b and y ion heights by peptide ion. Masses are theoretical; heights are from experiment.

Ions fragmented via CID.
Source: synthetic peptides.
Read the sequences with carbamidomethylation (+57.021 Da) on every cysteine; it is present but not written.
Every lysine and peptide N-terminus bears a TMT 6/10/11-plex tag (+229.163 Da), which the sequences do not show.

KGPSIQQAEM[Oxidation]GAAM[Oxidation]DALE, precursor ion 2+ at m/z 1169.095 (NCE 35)
(587.428) 21.1 b1
(644.450) 5.3 b2
(699.411) 10.5 b9++
(772.929) 5.3 b10++
(801.440) 10.5 b11++
(828.534) 5.3 b4
(836.958) 26.3 b12++
(872.477) 36.8 b13++
(940.375) 15.8 y9
(941.618) 21.1 b5
(945.995) 21.1 b14++
(1003.508) 100.0 b15++
(1039.027) 57.9 b16++
(1069.677) 21.1 b6
(1095.569) 94.7 b17++
(1197.736) 15.8 b7
(1268.513) 21.1 y12
(1397.815) 26.3 b9
(1544.851) 10.5 b10
(1672.909) 5.3 b12

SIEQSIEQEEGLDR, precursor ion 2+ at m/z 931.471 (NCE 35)
(290.146) 1.1 y2
(317.202) 28.6 b1
(403.230) 6.6 y3
(423.701) 1.1 y7++
(430.286) 29.7 b2
(460.251) 71.4 y4
(488.223) 2.2 y8++
(544.765) 3.3 y9++
(559.329) 79.1 b3
(588.281) 3.3 y10++
(589.294) 50.5 y5
(652.310) 2.2 y11++
(687.387) 64.8 b4
(716.831) 6.6 y12++
(718.337) 22.0 y6
(773.373) 7.7 y13++
(774.419) 76.9 b5
(846.395) 64.8 y7
(887.504) 64.8 b6
(975.438) 46.1 y8
(1016.546) 100.0 b7
(1088.522) 31.9 y9
(1144.605) 43.9 b8
(1175.554) 65.9 y10
(1273.647) 59.3 b9
(1303.612) 45.0 y11
(1402.690) 60.4 b10
(1432.655) 43.9 y12
(1459.711) 14.3 b11
(1545.739) 23.1 y13
(1572.795) 9.9 b12
(1687.822) 72.5 b13

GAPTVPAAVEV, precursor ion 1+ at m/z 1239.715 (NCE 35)
(358.229) 7.0 b2
(455.282) 2.0 b3
(556.329) 23.0 b4
(585.324) 11.0 y6
(655.398) 100.0 b5
(684.393) 1.0 y7
(752.450) 2.0 b6
(823.488) 15.0 b7
(882.493) 14.0 y9
(894.525) 32.0 b8
(953.530) 3.0 y10
(993.593) 54.0 b9
(1122.636) 51.0 b10

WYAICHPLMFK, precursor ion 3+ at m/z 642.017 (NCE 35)
(188.642) 1.0 y1++
(376.276) 32.0 y1
(384.238) 1.0 y4++
(416.250) 9.0 b1
(432.764) 27.0 y5++
(501.294) 5.0 y6++
(523.344) 50.0 y2
(530.765) 35.0 b6++
(579.313) 81.0 b2
(581.309) 4.0 y7++
(650.350) 16.0 b3
(654.385) 60.0 y3
(673.370) 10.0 y9++
(701.354) 21.0 b9++
(754.901) 3.0 y10++
(763.434) 36.0 b4
(767.469) 23.0 y4
(774.888) 17.0 b10++
(864.521) 100.0 y5
(923.465) 60.0 b5
(1001.580) 3.0 y6
(1060.524) 31.0 b6

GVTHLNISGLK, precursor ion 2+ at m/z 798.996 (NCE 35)
(287.192) 18.0 b1
(376.276) 47.0 y1
(386.260) 35.0 b2
(426.250) 5.0 b6++
(482.793) 2.0 b7++
(487.308) 34.0 b3
(489.360) 12.0 y2
(526.309) 1.0 b8++
(546.381) 41.0 y3
(554.819) 4.0 b9++
(555.845) 3.0 y8++
(606.369) 11.0 y9++
(611.361) 1.0 b10++
(624.367) 64.0 b4
(633.413) 100.0 y4
(655.903) 2.0 y10++
(737.451) 51.0 b5
(746.497) 40.0 y5
(851.494) 61.0 b6
(860.540) 98.0 y6
(964.578) 45.0 b7
(973.624) 66.0 y7
(1051.610) 14.0 b8
(1108.631) 10.0 b9
(1110.683) 44.0 y8
(1211.731) 39.0 y9
(1221.715) 27.0 b10
(1310.799) 4.0 y10

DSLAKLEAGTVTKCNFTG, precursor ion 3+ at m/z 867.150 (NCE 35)
(345.197) 20.0 b1
(432.229) 5.9 b2
(478.247) 1.2 y6++
(487.308) 28.2 b5++
(543.850) 35.3 b6++
(545.313) 11.8 b3
(598.229) 1.2 y5
(608.371) 100.0 b7++
(616.350) 8.2 b4
(628.829) 2.4 y9++
(643.890) 44.7 b8++
(657.340) 2.4 y10++
(672.400) 25.9 b9++
(692.858) 2.4 y11++
(722.924) 32.9 b10++
(757.380) 2.4 y12++
(772.458) 30.6 b11++
(813.922) 5.9 y13++
(822.982) 15.3 b12++
(955.487) 17.6 y6
(973.608) 5.9 b5
(992.551) 16.5 y14++
(1001.611) 25.9 b13++
(1028.069) 16.5 y15++
(1056.535) 45.9 y7
(1081.627) 7.1 b14++
(1084.611) 11.8 y16++
(1086.692) 5.9 b6
(1128.127) 41.2 y17++
(1138.648) 7.1 b15++
(1155.603) 11.8 y8
(1215.735) 11.8 b7
(1256.651) 9.4 y9
(1262.706) 2.4 b17++
(1286.772) 3.5 b8
(1313.672) 22.3 y10
(1343.793) 1.2 b9
(1384.709) 22.3 y11
(1444.841) 1.2 b10
(1513.752) 7.1 y12
(1543.910) 2.4 b11
(1626.836) 5.9 y13

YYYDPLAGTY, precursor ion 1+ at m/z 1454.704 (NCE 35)
(556.297) 10.0 b2
(621.324) 3.0 y6
(719.360) 13.0 b3
(736.351) 2.0 y7
(834.387) 100.0 b4
(931.440) 4.0 b5
(1044.524) 24.0 b6
(1062.478) 1.0 y9
(1115.561) 39.0 b7
(1172.583) 14.0 b8
(1273.630) 21.0 b9

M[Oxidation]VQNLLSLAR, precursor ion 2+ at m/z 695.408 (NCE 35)
(246.156) 3.0 y2
(336.724) 2.0 y6++
(359.240) 13.0 y3
(377.206) 38.0 b1
(446.272) 20.0 y4
(476.274) 17.0 b2
(507.309) 15.0 y9++
(559.356) 21.0 y5
(604.333) 15.0 b3
(672.440) 15.0 y6
(718.376) 20.0 b4
(786.483) 25.0 y7
(831.460) 28.0 b5
(914.542) 44.0 y8
(944.544) 41.0 b6
(1013.610) 100.0 y9
(1031.576) 20.0 b7
(1144.660) 11.0 b8
(1215.697) 48.0 b9

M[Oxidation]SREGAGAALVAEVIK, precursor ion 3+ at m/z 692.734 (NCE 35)
(376.276) 38.9 y1
(377.206) 5.6 b1
(489.360) 77.8 y2
(538.771) 16.7 b9++
(588.428) 38.9 y3
(595.313) 38.9 b10++
(644.848) 94.4 b11++
(664.411) 5.6 y12++
(680.366) 44.4 b12++
(717.471) 33.3 y4
(744.888) 55.6 b13++
(788.508) 50.0 y5
(794.422) 100.0 b14++
(850.964) 22.2 b15++
(887.576) 16.7 y6

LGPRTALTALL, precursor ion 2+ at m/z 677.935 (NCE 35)
(245.186) 2.0 y2
(343.254) 3.0 b1
(400.276) 2.0 b2
(469.803) 3.0 b7++
(506.811) 2.0 y10++
(520.327) 14.0 b8++
(555.845) 76.0 b9++
(612.387) 100.0 b10++
(938.598) 4.0 b7
(955.594) 2.0 y9
(1012.615) 8.0 y10
(1039.646) 3.0 b8
(1110.683) 15.0 b9
(1223.767) 2.0 b10

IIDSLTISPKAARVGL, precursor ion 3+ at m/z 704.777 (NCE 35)
(343.254) 14.0 b1
(444.293) 2.0 y4
(456.338) 9.0 b2
(515.330) 5.0 y5
(520.843) 16.0 y8++
(564.359) 25.0 y9++
(571.365) 44.0 b3
(586.367) 5.0 y6
(620.901) 8.0 y10++
(658.397) 10.0 b4
(671.424) 13.0 y11++
(727.966) 5.0 y12++
(763.982) 5.0 b10++
(771.481) 100.0 b5
(799.500) 5.0 b11++
(828.996) 13.0 y14++
(835.019) 5.0 b12++
(872.529) 15.0 b6
(885.538) 43.0 y15++
(913.069) 2.0 b13++
(943.625) 2.0 y7
(985.613) 3.0 b7
(1040.678) 17.0 y8
(1072.645) 6.0 b8
(1127.710) 14.0 y9
(1240.794) 3.0 y10
(1341.842) 3.0 y11

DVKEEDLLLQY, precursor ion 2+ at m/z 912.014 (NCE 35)
(345.197) 3.0 b1
(530.308) 5.0 b5++
(587.821) 63.0 b6++
(644.363) 41.0 b7++
(700.906) 90.0 b8++
(757.448) 82.0 b9++
(801.523) 1.0 b3
(821.477) 100.0 b10++
(930.566) 2.0 b4
(1059.609) 3.0 b5
(1174.636) 10.0 b6
(1287.720) 6.0 b7
(1379.762) 1.0 y9
(1400.804) 10.0 b8
(1478.830) 2.0 y10
(1513.888) 9.0 b9

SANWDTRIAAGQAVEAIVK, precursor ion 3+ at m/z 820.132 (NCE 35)
(317.202) 2.0 b1
(376.276) 20.0 y1
(388.239) 2.0 b2
(444.292) 1.0 y6++
(475.344) 19.0 y2
(502.282) 4.0 b3
(530.772) 5.0 b7++
(587.314) 2.0 b8++
(588.428) 10.0 y3
(607.869) 1.0 y10++
(622.833) 2.0 b9++
(643.388) 2.0 y11++
(658.351) 6.0 b10++
(659.465) 18.0 y4
(686.862) 3.0 b11++
(688.362) 6.0 b4
(699.930) 3.0 y12++
(750.891) 12.0 b12++
(777.980) 17.0 y13++
(786.410) 33.0 b13++
(788.508) 35.0 y5
(803.389) 91.0 b5
(828.504) 100.0 y14++
(835.944) 16.0 b14++
(886.017) 5.0 y15++
(887.576) 13.0 y6
(900.466) 30.0 b15++
(904.436) 2.0 b6
(935.984) 22.0 b16++
(958.613) 8.0 y7
(979.057) 4.0 y16++
(992.526) 25.0 b17++
(1036.078) 6.0 y17++
(1042.060) 10.0 b18++
(1060.537) 1.0 b7
(1071.597) 6.0 y18++
(1086.672) 4.0 y8
(1143.693) 11.0 y9
(1214.731) 4.0 y10
(1285.768) 1.0 y11
(1398.852) 2.0 y12
(1500.776) 3.0 b12